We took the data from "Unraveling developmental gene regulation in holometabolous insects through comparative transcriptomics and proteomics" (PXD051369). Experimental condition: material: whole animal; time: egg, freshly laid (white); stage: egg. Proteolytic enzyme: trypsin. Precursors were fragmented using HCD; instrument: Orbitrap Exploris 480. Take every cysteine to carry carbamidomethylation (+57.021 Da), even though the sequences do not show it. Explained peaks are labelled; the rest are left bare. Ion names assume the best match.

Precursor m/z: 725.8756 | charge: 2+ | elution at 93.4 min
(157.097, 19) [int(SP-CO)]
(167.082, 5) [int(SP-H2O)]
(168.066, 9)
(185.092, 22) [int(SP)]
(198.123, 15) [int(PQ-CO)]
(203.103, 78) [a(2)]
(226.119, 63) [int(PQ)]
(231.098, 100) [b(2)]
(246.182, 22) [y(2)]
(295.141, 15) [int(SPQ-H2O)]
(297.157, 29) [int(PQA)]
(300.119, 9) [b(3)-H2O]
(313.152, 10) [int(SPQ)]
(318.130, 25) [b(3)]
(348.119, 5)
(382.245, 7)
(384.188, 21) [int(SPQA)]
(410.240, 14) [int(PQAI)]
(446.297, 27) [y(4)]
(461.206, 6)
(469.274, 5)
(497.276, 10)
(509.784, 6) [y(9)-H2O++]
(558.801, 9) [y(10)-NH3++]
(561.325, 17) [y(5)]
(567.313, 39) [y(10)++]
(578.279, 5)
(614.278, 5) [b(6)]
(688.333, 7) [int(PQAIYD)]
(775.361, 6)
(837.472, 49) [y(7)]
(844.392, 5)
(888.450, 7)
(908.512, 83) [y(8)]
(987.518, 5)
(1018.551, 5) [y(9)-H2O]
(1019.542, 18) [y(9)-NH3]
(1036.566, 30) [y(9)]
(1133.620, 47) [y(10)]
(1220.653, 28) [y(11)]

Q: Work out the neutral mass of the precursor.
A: 1449.737 Da, obtained as 2 × (m/z − 1.00728).

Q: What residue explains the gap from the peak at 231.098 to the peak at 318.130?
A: The spacing comes out at 87.032. That corresponds to serine (S), residue mass 87.032.

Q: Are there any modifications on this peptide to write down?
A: Nope.

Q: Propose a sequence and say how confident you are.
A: TESPQAIYDSLVK
Certainty: very strong, 99%

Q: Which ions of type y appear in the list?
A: y2, y4, y5, y7, y8, y9, y10 and y11.